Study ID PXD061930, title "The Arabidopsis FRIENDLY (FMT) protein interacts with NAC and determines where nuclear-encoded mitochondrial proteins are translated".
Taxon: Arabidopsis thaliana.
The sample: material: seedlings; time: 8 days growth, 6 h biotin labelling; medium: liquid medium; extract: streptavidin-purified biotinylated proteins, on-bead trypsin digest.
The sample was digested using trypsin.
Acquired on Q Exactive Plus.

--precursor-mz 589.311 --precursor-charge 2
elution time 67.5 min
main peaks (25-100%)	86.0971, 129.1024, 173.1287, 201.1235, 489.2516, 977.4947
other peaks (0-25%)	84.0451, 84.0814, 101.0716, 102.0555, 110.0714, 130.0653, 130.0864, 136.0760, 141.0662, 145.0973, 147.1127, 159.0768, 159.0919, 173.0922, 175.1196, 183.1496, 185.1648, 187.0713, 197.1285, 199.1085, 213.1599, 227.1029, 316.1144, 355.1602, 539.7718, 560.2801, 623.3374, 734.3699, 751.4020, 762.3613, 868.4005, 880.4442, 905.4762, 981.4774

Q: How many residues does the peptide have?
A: 10 residues long.

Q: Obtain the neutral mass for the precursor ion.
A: The m/z less the proton mass (1.00728), all multiplied by 2, is 1176.607 Da.

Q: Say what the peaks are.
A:
mz,ion
84.0451,imm. E-18
84.0814,imm. K-17
86.0971,imm. L/I
101.0716,imm. Q
102.0555,imm. E
129.1024,y1-18
130.0864,y1-17
136.0760,imm. Y
147.1127,y1
173.1287,a2
197.1285,int VP
199.1085,int PE-28
201.1235,b2
227.1029,int PE
355.1602,int PEQ
489.2516,y8^2
623.3374,y5
734.3699,y6-17
751.4020,y6
880.4442,y7
977.4947,y8

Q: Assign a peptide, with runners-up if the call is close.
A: TVPEQLEYAK [0.99]

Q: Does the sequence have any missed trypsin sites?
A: Zero.